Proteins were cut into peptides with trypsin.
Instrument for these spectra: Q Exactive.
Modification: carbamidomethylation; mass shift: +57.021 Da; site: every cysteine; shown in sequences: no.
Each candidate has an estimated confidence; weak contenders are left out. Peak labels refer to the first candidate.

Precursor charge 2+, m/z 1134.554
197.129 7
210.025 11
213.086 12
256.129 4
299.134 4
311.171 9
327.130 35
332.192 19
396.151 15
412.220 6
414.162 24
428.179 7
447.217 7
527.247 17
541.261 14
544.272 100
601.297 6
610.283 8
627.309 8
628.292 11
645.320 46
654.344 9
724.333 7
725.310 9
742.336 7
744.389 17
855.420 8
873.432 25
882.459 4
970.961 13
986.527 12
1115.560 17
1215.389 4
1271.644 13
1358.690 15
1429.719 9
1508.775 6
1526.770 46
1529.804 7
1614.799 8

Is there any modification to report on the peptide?
No.

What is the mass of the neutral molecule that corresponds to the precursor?
Take the m/z, subtract 1.00728, multiply what remains by 2, and you get 2267.093 Da.

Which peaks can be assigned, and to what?
197.129 -> b_2-H2O+, 213.086 -> internal PD, 256.129 -> internal SPA, 299.134 -> internal NSP, 311.171 -> b_3-H2O+, 327.130 -> internal NPD, 332.192 -> y_3+, 412.220 -> internal PASGV, 414.162 -> internal PDNS, 428.179 -> internal TNPD, 447.217 -> y_4+, 527.247 -> y_5-NH3+, 541.261 -> b_5+, 544.272 -> y_5+, 627.309 -> y_6-H2O+, 628.292 -> y_6-NH3+, 645.320 -> y_6+, 724.333 -> b_7-H2O+, 725.310 -> b_7-NH3+, 742.336 -> b_7+, 744.389 -> y_7+, 855.420 -> y_8-H2O+, 873.432 -> y_8+, 1115.560 -> y_10+, 1271.644 -> y_12+, 1358.690 -> y_13+, 1429.719 -> y_14+, 1526.770 -> y_15+

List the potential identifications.
ITNPDNSPASGVEIEVTPDNAK - 0.98

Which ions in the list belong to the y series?
y3, y4, y5, y6, y7, y8, y10, y12, y13, y14 and y15.

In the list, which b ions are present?
b5 and b7.

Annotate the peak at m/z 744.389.
m/z: 744.389 | Ion: y_7+ | Description: the last 7 residues (VTPDNAK), charge 1+

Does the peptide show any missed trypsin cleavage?
None present.